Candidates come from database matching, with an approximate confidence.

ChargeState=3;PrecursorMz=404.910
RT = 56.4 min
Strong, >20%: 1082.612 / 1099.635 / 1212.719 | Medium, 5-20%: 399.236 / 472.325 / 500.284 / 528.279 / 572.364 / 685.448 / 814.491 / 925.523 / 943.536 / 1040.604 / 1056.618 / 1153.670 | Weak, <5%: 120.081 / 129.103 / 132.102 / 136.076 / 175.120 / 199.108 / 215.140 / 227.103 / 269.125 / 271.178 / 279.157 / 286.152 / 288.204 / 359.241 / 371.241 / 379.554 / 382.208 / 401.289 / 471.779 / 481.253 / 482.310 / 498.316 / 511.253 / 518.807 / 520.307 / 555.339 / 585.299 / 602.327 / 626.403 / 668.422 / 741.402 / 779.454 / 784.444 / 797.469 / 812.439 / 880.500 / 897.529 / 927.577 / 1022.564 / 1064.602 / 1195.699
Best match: REIEGRAIRL
ID confidence: 99%
Could also be: none
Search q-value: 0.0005
From protein: Nucleolin (NCL, P19338)
Protein's organism: Homo sapiens
Precursor neutral mass: 1211.708 Da
Matched peaks: 132.102: y1, 269.125: b2-NH3, 271.178: y2-NH3, 286.152: b2, 288.204: y2, 371.241: a3, 382.208: b3-NH3, 399.236: b3, 401.289: y3, 472.325: y4, 500.284: a4, 511.253: b4-NH3, 528.279: b4, 585.299: b5, 668.422: y6-NH3, 685.448: y6, 741.402: b6, 784.444: a7, 797.469: y7-NH3, 812.439: b7, 814.491: y7, 897.529: a8, 925.523: b8, 927.577: y8, 1056.618: y9, 1064.602: b9-NH3, 1212.719: prec

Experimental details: Sample source (organism): Homo sapiens. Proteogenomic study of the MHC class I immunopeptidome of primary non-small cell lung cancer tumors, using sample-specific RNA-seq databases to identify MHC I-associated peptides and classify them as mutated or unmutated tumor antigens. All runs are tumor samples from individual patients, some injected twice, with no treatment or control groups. Recorded for this sample: material: lung tumor tissue; clinical group: non-small cell lung carcinoma; extract: MHC class I immunoprecipitation (W6/32), eluted peptides. No protease digestion was performed before the peptides were measured. Run on orbitrap.